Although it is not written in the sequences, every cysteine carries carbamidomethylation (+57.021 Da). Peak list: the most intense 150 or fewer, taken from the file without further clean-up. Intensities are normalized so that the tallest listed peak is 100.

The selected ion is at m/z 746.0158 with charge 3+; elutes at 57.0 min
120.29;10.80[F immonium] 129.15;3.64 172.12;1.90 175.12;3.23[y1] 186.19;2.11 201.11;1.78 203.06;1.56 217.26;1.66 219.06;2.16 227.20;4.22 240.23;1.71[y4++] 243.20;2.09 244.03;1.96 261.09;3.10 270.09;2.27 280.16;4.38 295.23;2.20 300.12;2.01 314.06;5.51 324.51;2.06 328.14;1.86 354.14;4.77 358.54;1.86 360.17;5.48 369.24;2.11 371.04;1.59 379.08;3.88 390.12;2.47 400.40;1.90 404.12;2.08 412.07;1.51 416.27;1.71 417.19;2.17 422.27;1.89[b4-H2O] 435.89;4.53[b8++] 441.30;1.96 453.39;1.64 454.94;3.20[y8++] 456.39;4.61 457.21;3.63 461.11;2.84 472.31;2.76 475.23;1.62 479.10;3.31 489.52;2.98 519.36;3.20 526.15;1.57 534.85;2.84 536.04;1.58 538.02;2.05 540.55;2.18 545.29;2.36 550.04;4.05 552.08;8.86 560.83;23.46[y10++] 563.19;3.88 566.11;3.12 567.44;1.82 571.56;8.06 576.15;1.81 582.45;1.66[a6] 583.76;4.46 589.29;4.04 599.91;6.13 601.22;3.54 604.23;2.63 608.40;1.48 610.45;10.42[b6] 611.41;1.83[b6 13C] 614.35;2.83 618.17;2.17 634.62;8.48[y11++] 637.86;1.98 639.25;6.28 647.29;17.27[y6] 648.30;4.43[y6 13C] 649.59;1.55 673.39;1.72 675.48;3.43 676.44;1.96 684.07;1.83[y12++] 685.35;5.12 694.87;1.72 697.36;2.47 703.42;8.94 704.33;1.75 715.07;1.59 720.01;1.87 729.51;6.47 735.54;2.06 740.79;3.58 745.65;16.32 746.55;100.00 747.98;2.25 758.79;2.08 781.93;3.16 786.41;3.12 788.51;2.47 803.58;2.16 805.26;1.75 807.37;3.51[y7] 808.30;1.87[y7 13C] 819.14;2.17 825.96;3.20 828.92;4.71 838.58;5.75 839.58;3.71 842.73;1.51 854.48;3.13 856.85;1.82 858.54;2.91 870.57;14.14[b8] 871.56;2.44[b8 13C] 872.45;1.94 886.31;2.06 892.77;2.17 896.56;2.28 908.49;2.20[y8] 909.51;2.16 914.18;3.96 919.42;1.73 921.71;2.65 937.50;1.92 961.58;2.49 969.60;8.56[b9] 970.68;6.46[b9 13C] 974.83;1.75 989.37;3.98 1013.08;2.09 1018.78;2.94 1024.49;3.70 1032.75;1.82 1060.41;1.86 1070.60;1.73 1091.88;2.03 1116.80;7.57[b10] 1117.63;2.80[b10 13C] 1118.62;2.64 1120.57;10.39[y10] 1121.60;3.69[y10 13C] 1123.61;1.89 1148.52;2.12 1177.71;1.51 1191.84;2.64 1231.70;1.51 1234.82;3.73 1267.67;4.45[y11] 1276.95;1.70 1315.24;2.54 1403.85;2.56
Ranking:
1. RPADAVPYVFPDTCPACGSR (99%)
Mods: only the fixed ones | Precursor error: +2.4 ppm | Organism: Methylorubrum extorquens | Observed mass: 2235.026 Da | Residues whose order the peaks leave open: R1-V6, P7-Y8, P11-D12, P15-A16, C17-S19

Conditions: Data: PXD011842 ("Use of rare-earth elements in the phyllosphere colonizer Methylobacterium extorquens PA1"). This one is from Methylorubrum extorquens PA1. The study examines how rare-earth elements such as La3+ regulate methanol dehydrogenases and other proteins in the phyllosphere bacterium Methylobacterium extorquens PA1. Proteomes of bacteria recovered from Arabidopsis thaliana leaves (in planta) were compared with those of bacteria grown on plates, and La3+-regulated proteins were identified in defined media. Sample details: strain: PA1; material: bacterial cells. Protease: trypsin. The spectra come from Orbitrap Fusion, and fragmentation was by HCD. Expect fragment mass errors of up to 0.5 m/z.